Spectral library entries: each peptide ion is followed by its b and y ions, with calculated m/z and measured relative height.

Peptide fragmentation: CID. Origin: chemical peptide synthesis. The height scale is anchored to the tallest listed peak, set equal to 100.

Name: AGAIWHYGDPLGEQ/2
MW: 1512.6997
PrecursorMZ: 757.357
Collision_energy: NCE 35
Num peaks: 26
276.119 2 y2
313.187 4 b4
333.140 11 y3
446.225 1 y4
499.266 7 b5
543.277 78 y5
591.291 5 b11++
601.267 5 y10++
619.801 6 b12++
636.325 12 b6
658.304 31 y6
684.323 76 b13++
693.328 8 y12++
715.326 7 y7
721.839 2 y13++
799.389 10 b7
856.410 10 b8
878.389 13 y8
971.437 100 b9
1015.448 18 y9
1068.490 4 b10
1181.574 54 b11
1201.527 21 y10
1238.595 19 b12
1314.611 1 y11
1367.638 49 b13

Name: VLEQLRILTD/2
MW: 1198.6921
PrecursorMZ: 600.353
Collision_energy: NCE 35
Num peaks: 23
213.160 7 b2
235.092 33 y2
342.202 3 b3
348.177 6 y3
370.227 2 b6++
426.769 7 b7++
429.756 1 y7++
461.261 12 y4
470.261 7 b4
483.311 19 b8++
494.277 13 y8++
533.835 100 b9++
550.819 18 y9++
583.345 26 b5
617.362 22 y5
730.446 11 y6
739.446 29 b6
852.530 35 b7
858.504 11 y7
965.614 90 b8
987.547 23 y8
1066.662 2 b9
1100.631 1 y9

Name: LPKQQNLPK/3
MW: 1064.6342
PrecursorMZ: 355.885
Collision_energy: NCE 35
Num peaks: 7
244.166 2 y2
339.239 1 b3
411.745 2 b7++
428.256 13 y7++
460.272 2 b8++
467.298 6 b4
476.782 100 y8++

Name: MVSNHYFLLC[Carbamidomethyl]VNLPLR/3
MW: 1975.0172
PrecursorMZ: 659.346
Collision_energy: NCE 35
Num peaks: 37
231.116 4 b2
249.674 2 y4++
288.203 6 y2
356.229 10 y6++
366.660 2 b6++
385.256 42 y3
432.191 1 b4
436.245 40 y7++
440.195 5 b7++
492.787 27 y8++
496.737 11 b8++
498.340 25 y4
549.329 9 y9++
553.279 56 b9++
569.250 7 b5
612.383 100 y5
622.863 22 y10++
633.294 98 b10++
682.828 51 b11++
704.394 4 y11++
711.451 77 y6
732.313 7 b6
739.850 35 b12++
772.924 7 y12++
796.392 62 b13++
829.945 15 y13++
844.918 10 b14++
871.482 48 y7
873.461 40 y14++
879.382 5 b7
901.460 17 b15++
922.996 5 y15++
984.566 7 y8
992.466 20 b8
1097.650 2 y9
1105.550 26 b9
1265.581 6 b10

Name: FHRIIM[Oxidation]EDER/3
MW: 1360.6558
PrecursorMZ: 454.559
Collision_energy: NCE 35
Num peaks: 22
175.119 32 y1
221.121 4 b3++
277.664 7 b4++
285.135 39 b2
304.162 100 y2
334.206 29 b5++
348.137 7 y5++
404.679 16 y6++
407.723 34 b6++
419.188 21 y3
441.236 16 b3
461.221 4 y7++
472.245 12 b7++
529.758 93 b8++
539.271 98 y8++
548.231 25 y4
554.320 14 b4
594.279 38 b9++
607.801 89 y9++
667.404 12 b5
695.266 21 y5
808.351 2 y6

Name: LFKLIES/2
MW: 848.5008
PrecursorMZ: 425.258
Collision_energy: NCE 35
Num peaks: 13
235.092 11 y2
261.160 32 b2
308.215 1 b5++
348.177 5 y3
368.716 2 y6++
372.736 47 b6++
389.255 5 b3
461.261 5 y4
502.339 5 b4
589.356 100 y5
615.423 29 b5
736.424 19 y6
744.465 46 b6

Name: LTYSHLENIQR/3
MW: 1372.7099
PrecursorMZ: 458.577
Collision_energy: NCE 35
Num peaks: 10
152.092 2 y2++
215.139 9 b2
386.719 3 y6++
422.714 2 b7++
498.765 3 y8++
530.305 3 y4
580.296 100 y9++
602.293 1 b5
630.820 32 y10++
659.347 2 y5

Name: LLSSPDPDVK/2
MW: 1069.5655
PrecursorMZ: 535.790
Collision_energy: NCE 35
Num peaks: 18
227.175 24 b2
246.181 7 y2
314.207 5 b3
335.674 3 y6++
361.208 1 y3
401.239 5 b4
422.706 3 y8++
458.261 9 y4
479.248 3 y9++
498.292 2 b5
573.288 1 y5
613.319 6 b6
670.341 29 y6
757.373 10 y7
825.399 11 b8
844.405 100 y8
924.467 5 b9
957.489 2 y9

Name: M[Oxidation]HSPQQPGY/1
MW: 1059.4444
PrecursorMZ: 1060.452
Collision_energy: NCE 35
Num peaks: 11
336.155 2 y3
372.134 12 b3
464.214 5 y4
469.186 1 b4
597.245 10 b5
689.325 86 y6
725.304 100 b6
776.357 66 y7
822.356 3 b7
879.378 8 b8
913.416 1 y8

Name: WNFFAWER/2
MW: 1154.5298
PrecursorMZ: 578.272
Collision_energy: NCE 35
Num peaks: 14
175.119 6 y1
301.130 40 b2
304.162 21 y2
428.211 4 y6++
448.198 25 b3
490.241 27 y3
561.278 85 y4
595.266 6 b4
666.303 7 b5
708.346 64 y5
852.383 3 b6
855.415 100 y6
969.458 10 y7
981.425 5 b7

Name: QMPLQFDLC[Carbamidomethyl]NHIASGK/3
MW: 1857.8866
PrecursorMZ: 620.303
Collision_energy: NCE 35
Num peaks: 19
260.106 3 b2
291.166 2 y3
362.203 2 y4
443.714 1 y8++
470.243 1 b4
475.287 2 y5
500.256 19 y9++
557.769 11 y10++
598.302 2 b5
612.346 4 y6
631.303 32 y11++
695.333 13 y12++
726.389 2 y7
745.370 1 b6
749.352 2 b12++
751.875 3 y13++
800.401 100 y14++
856.898 1 b15++
886.420 3 y8

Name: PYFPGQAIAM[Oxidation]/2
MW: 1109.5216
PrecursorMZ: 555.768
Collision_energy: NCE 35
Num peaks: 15
166.053 7 y1
237.090 29 y2
261.123 15 b2
350.174 16 y3
408.192 80 b3
421.212 54 y4
505.245 3 b4
549.270 1 y5
606.292 4 y6
690.325 59 b6
703.344 100 y7
761.362 21 b7
850.413 2 y8
874.446 44 b8
945.483 19 b9

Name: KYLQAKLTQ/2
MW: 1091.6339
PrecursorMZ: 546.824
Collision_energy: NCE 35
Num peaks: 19
245.155 5 y4++
248.124 30 y2
292.166 17 b2
361.208 8 y3
401.245 2 y7++
405.250 21 b3
423.266 4 b7++
473.790 35 b8++
482.777 19 y8++
489.303 37 y4
533.308 7 b4
560.340 36 y5
604.345 17 b5
688.399 36 y6
732.440 27 b6
801.483 87 y7
845.524 37 b7
946.572 56 b8
964.546 100 y8